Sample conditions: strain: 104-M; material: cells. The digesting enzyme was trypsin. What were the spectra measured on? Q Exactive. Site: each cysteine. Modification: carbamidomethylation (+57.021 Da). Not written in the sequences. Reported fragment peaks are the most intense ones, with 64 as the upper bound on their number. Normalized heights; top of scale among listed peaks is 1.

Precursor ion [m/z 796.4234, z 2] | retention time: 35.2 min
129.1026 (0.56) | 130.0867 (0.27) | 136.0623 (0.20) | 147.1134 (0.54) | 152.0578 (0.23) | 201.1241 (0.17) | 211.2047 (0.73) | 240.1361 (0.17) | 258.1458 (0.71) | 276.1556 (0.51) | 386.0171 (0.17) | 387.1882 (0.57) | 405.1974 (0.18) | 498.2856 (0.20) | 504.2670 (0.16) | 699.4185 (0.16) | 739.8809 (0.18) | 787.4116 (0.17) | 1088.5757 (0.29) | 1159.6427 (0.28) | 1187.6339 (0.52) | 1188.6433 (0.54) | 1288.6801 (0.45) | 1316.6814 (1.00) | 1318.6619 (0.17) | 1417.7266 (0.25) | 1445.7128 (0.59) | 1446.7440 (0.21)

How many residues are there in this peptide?
Its length is 13 residues.

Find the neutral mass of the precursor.
1590.832 Da, calculated as (m/z − 1.00728) × 2.

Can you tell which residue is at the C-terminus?
Lysine (K).

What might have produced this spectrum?
ISTQLRPEYVEEK
Confidence: 0.99

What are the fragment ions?
129.10 (y1-H2O), 130.09 (y1-NH3), 147.11 (y1), 201.12 (b2), 258.15 (y2-H2O), 276.16 (y2), 387.19 (y3-H2O), 405.20 (y3), 504.27 (y4), 699.42 (b6), 739.88 (y12²⁺), 787.41 (p-H2O²⁺), 1088.58 (b9), 1159.64 (a10), 1187.63 (b10), 1188.64 (b10 isotope), 1316.68 (b11), 1417.73 (a12), 1445.71 (b12)

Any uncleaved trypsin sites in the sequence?
None.

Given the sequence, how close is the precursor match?
The deviation from the calculated m/z of 796.4199 is +4.3 ppm.

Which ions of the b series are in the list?
b2, b6, b9, b10, b11 and b12.

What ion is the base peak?
The identity of the m/z 1316.6814 peak is b11: the first 11 residues (ISTQLRPEYVE), charge 1+.